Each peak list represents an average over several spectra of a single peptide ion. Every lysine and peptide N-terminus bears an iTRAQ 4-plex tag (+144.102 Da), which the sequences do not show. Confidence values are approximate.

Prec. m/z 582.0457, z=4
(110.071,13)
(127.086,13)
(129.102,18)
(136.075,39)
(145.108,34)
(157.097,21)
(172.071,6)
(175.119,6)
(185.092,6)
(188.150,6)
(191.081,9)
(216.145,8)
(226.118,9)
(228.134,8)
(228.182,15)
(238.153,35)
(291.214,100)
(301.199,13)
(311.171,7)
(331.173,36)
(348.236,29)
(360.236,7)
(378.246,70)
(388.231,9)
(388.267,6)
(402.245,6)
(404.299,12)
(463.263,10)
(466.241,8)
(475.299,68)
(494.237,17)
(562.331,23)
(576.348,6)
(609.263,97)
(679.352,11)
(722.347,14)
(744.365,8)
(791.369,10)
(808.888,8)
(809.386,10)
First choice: ADYDLSEYKNEFSPSK (99%)
Molecular formula: C96[13C]9H157N22[15N]3O34; Theoretical neutral mass: 2324.1538 Da; Intensity explained: 76%; Stretches of unproven order: E7-N10
Peak assignments: 136.075 Imm-Y, 145.108 tag ion, 157.097 SP-CO internal, 185.092 SP internal, 188.150 a1, 216.145 b1, 238.153 y3^2, 291.214 y1, 331.173 b2, 360.236 y2-H2O, 378.246 y2, 466.241 a3, 475.299 y3, 494.237 b3, 562.331 y4, 609.263 b4, 679.352 EYKN internal, 722.347 b5, 744.365 b10^2, 791.369 b6-H2O, 808.888 b11^2, 809.386 b6

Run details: Species sampled: Plasmodium falciparum. MS/MS fragmentation: HCD.